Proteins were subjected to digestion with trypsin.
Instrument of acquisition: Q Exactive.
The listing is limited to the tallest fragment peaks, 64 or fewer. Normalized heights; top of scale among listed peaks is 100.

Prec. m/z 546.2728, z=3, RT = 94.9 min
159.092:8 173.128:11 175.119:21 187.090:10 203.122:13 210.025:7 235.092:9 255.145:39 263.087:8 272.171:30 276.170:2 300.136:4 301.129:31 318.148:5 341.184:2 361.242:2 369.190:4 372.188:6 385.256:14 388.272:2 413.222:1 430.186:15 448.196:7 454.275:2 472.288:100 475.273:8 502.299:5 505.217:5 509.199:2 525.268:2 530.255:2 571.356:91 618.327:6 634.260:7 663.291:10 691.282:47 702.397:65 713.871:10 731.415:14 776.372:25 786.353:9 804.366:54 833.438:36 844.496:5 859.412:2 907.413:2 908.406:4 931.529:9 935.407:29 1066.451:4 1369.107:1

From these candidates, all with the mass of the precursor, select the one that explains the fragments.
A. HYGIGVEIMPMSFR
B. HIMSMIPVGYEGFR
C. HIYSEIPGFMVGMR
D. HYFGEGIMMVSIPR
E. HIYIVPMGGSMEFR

(D)
Series b and y, matched ions: 2 for A, 1 for B, 2 for C, 15 for D and 1 for E.

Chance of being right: 99%
Peak labels: y1 at 175.119 | int MM-28 at 235.092 | y2-17 at 255.145 | int MM at 263.087 | y2 at 272.171 | int MVS-18 at 300.136 | b2 at 301.129 | int MVS at 318.148 | y3 at 385.256 | b3-18 at 430.186 | b3 at 448.196 | y4-18 at 454.275 | y4 at 472.288 | b4 at 505.217 | y5 at 571.356 | b5 at 634.260 | a6 at 663.291 | b6 at 691.282 | y6 at 702.397 | a7 at 776.372 | b7-18 at 786.353 | b7 at 804.366 | y7 at 833.438 | a8 at 907.413 | b8 at 935.407 | b9 at 1066.451